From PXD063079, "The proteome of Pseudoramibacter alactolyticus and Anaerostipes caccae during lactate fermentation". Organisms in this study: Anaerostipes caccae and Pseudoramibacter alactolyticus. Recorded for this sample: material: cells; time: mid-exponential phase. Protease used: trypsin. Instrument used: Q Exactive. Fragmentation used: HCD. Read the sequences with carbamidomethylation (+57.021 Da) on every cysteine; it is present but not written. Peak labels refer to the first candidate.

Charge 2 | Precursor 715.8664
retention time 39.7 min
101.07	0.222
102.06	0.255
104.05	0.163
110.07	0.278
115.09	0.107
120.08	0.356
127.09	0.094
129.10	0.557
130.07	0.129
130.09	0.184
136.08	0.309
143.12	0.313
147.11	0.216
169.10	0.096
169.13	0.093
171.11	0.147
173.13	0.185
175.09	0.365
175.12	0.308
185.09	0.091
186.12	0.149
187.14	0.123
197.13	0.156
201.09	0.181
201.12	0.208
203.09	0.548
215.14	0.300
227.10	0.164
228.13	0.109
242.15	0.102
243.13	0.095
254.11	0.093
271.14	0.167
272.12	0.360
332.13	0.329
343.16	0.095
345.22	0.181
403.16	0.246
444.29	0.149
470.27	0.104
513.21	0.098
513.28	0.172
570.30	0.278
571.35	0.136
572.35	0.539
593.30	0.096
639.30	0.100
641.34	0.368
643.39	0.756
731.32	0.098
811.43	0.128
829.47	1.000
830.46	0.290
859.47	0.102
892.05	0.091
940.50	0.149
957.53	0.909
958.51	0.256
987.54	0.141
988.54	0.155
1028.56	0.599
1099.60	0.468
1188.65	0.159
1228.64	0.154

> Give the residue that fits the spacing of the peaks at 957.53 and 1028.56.
The difference is 71.03, which corresponds to alanine (A), residue mass 71.04.

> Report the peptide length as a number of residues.
It has 14 residues.

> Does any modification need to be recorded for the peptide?
No, there is none to report.

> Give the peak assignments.
175.12 y1 +R, 345.22 y3 +GI, 444.29 y4 +V, 572.35 y6 +GA, 643.39 y7 +A, 829.47 y8 +W, 957.53 y9 +Q, 1028.56 y10 +A, 1099.60 y11 +A, 1228.64 y12 +E, 203.09 b2 +MA, 332.13 b3 +E, 403.16 b4 +A, 940.50 y9-NH3, 641.34 y13-H2O²⁺, 175.09 a2, 143.12 internal AV-CO, 171.11 internal AV, 201.09 internal AE, 228.13 internal GAV, 254.11 internal AEA-H2O, 271.14 internal AAQ, 272.12 internal AEA, 343.16 internal AEAA, 101.07 imm(Q), 102.06 imm(E), 104.05 imm(M)

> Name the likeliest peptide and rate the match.
  MAEAAQWAGAVGIR, 99%

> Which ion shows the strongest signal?
Peak m/z 829.47 -> y8: the last 8 residues (WAGAVGIR), charge 1+.

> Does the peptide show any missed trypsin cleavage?
Zero missed sites.